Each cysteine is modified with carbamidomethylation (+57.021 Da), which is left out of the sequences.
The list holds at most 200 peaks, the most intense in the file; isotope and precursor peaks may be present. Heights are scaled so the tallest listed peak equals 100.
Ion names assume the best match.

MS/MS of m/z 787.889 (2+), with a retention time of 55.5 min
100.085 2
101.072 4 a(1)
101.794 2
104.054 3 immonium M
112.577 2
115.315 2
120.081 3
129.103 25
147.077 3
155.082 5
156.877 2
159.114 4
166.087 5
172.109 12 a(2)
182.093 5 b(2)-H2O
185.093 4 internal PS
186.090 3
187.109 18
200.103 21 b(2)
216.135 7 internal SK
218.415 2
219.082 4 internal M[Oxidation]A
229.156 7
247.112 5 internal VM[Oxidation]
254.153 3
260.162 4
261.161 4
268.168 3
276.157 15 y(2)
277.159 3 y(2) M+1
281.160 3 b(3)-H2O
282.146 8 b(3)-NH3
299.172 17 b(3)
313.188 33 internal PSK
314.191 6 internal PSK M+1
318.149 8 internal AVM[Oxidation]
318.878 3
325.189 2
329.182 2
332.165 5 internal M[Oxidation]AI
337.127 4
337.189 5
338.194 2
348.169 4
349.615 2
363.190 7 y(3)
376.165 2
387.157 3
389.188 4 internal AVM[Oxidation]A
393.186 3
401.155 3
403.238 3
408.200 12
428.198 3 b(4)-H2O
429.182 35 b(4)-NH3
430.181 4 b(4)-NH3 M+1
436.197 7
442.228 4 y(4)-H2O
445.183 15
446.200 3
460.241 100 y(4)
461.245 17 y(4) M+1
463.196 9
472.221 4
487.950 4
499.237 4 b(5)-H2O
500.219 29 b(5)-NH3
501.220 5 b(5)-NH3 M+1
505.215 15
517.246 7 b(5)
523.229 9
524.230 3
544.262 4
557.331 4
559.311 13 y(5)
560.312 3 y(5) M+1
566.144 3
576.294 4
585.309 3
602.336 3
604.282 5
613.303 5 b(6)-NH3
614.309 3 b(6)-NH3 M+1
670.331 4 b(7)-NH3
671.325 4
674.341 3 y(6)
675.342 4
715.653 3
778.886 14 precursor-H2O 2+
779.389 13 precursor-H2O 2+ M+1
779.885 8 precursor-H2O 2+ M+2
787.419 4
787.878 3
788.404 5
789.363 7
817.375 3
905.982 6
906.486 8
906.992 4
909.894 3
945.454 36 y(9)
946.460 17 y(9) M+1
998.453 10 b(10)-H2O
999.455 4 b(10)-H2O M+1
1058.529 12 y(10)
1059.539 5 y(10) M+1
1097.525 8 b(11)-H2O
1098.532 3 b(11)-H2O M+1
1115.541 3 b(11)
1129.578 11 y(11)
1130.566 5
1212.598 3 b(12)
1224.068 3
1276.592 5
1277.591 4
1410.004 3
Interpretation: QAVM[Oxidation]AIGVDDVPSKE (0.99)
PTMs: oxidation on M4; Chemical formula: C66H111N17O25S; Share of listed intensity explained: 64%; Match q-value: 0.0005; Organism: Marchantia polymorpha

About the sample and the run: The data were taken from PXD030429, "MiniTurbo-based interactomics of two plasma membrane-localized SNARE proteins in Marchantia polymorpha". Organism of origin: Marchantia polymorpha. The digesting enzyme was trypsin. Measured on Q Exactive (HCD).